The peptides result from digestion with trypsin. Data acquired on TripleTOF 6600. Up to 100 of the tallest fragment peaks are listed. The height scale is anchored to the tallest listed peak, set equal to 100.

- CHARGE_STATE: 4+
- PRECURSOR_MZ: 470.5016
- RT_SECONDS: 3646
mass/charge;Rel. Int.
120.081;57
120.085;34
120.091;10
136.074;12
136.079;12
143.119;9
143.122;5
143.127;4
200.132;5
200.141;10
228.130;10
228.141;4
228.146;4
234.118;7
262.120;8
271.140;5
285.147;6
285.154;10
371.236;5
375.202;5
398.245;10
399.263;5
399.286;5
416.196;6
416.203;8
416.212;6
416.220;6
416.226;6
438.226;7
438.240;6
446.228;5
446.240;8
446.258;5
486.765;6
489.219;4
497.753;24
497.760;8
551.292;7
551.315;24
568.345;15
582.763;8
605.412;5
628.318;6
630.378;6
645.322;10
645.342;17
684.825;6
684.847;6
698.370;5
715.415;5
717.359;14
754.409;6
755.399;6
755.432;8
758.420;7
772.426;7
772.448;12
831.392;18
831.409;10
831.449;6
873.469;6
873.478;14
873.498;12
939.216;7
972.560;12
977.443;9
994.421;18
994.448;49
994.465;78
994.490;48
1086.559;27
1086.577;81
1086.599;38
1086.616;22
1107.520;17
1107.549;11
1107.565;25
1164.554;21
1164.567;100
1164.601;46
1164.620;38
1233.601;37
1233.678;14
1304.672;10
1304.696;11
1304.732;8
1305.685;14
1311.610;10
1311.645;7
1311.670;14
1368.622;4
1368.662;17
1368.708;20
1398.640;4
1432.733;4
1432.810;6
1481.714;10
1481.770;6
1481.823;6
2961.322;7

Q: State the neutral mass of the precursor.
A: The value is 1877.977 Da, the product of (m/z − 1.00728) and 4.

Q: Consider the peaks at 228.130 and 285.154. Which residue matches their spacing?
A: Spacing 57.024 -> glycine (G), residue mass 57.021.

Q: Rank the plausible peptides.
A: NLGLLGFGLYNGQDNKR
Confidence in the match: confident, 99%

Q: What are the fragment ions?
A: 120.081 is imm F, 136.074 is imm Y, 200.141 is a2, 228.130 is b2, 262.120 is GFG internal, 285.154 is b3, 375.202 is LGFG internal, 398.245 is b4, 416.203 is y7++, 489.219 is y8-NH3++, 551.292 is y15+++, 551.315 is b6-NH3, 568.345 is b6, 684.847 is y12++, 715.415 is b7, 717.359 is y6, 755.399 is b8-NH3, 772.426 is b8, 831.409 is y7, 977.443 is y8-NH3, 994.465 is y8, 1107.549 is y9, 1164.567 is y10, 1311.645 is y11, 1368.662 is y12, 1481.770 is y13

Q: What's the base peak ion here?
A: m/z 1164.567, ion y10, the last 10 residues (GLYNGQDNKR), charge 1+.

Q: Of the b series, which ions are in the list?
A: b2, b3, b4, b6, b7 and b8.

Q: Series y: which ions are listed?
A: y6, y7, y8, y9, y10, y11, y12, y13 and y15.

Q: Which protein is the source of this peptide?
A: Vicilin GC72-A (LOC107928550, A0A1U8LQ34), residues 524 to 540; it is shared, with other genes numbering 1.